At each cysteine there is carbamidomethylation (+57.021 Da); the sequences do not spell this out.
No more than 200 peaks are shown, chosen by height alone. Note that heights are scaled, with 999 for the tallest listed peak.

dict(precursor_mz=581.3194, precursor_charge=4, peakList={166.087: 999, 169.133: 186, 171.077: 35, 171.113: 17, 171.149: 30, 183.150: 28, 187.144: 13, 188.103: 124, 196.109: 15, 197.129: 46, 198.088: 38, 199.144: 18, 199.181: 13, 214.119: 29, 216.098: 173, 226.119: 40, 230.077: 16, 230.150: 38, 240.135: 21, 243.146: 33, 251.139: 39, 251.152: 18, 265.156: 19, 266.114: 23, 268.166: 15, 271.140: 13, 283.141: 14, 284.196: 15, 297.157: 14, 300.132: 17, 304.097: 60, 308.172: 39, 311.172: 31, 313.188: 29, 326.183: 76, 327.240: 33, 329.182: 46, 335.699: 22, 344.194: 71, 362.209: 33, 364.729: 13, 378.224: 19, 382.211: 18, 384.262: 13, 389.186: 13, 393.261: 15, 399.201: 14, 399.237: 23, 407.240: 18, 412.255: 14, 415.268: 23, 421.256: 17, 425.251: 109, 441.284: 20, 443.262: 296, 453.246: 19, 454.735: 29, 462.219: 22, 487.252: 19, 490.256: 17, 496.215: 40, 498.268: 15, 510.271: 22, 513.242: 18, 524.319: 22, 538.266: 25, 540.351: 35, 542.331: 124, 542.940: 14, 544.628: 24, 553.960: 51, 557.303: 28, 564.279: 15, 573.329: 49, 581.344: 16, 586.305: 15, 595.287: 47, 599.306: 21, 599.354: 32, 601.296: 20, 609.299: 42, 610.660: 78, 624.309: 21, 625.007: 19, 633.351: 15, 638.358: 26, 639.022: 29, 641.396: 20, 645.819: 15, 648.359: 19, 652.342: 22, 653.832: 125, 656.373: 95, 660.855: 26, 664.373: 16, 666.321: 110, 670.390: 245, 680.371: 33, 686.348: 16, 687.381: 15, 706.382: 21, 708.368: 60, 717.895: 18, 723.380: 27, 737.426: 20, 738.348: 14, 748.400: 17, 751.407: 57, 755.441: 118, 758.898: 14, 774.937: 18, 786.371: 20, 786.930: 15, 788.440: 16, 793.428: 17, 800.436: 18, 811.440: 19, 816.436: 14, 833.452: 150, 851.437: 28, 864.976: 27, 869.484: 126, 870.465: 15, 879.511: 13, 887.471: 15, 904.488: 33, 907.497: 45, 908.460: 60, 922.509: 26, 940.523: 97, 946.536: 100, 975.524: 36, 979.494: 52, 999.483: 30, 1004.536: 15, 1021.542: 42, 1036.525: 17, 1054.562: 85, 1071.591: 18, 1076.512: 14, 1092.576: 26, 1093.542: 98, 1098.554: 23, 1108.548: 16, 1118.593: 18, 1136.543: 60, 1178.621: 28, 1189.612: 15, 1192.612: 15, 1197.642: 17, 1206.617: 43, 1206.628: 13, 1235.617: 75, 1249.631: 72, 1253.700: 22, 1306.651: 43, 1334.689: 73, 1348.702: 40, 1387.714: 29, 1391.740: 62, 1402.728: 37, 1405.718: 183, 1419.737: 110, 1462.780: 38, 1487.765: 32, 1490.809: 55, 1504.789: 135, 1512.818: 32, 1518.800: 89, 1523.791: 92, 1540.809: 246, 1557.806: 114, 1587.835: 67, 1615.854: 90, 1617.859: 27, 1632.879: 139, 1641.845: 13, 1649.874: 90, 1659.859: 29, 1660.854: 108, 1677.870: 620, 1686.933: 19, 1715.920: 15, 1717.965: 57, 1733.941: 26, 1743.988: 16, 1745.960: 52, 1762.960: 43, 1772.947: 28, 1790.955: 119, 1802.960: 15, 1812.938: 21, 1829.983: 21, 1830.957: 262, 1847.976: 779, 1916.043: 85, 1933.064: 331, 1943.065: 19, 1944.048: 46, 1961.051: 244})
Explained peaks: y1 (166.09) | y2 (265.16) | y3 (362.21) | b2 (216.10) | b3 (344.19) | b4 (443.26) | b5 (542.33) | b6 (599.35) | b7 (656.37) | b8 (755.44) | b8++ (378.22) | b9 (869.48) | b10 (940.52) | b11 (1054.56) | b13 (1253.70) | b15++ (706.38) | b16 (1540.81) | b17 (1677.87) | b18 (1790.96) | b19 (1847.98) | b20 (1961.05) | y16-NH3 (1649.87) | b2-H2O (198.09) | b3-H2O (326.18) | b4-H2O (425.25) | b5-H2O (524.32) | b7-H2O (638.36) | b8-H2O (737.43) | b10-H2O (922.51) | b16-NH3 (1523.79) | b17-H2O (1659.86) | b17-NH3 (1660.85) | b18-H2O (1772.95) | b18-NH3++ (887.47) | b19-NH3 (1830.96) | b20-H2O (1943.07) | b20-NH3 (1944.05) | a2 (188.10) | a4 (415.27) | a16 (1512.82) | a18 (1762.96) | a20 (1933.06) | internal PV-CO (169.13) | internal LG (171.11) | internal VV-CO (171.15) | internal PV (197.13) | internal VV (199.14) | internal VN (214.12) | internal TK (230.15) | internal NK (243.15) | internal HL (251.15) | internal GLP (268.17) | internal GVN (271.14) | internal LGL (284.20) | internal NAN (300.13) | internal HLG (308.17) | internal VVGG (313.19) | internal KVV (327.24) | internal KVVG (384.26) | internal VNAN (399.20) | internal HLGL (421.26)
Best candidate: NTKVVGGVNANKAGTEHLGLPVF [99%]
Modified residues: none | Chemical formula: C103H168N30O31 | Precursor mass error: -0.3 ppm | Share of listed intensity explained: 55% | Bonds covered: 19 of 22 | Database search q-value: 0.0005 | Observed mass: 2321.248 Da

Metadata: Organism: Caenorhabditis elegans. Sample conditions: strain: syp-4::ha(ie29); gfp::cosa-1(meIs8); genotype: HA-tagged SYP-4, GFP-tagged COSA-1; material: meiotic nuclei from germline; time: young adult (48 hours after L1); medium: peptone-enriched nematode growth medium with E. coli OP50; treatment: bait: anti-HA antibody (SYP-4::HA); extract: anti-HA immunoprecipitation, in-gel digestion. Enzyme: chymotrypsin.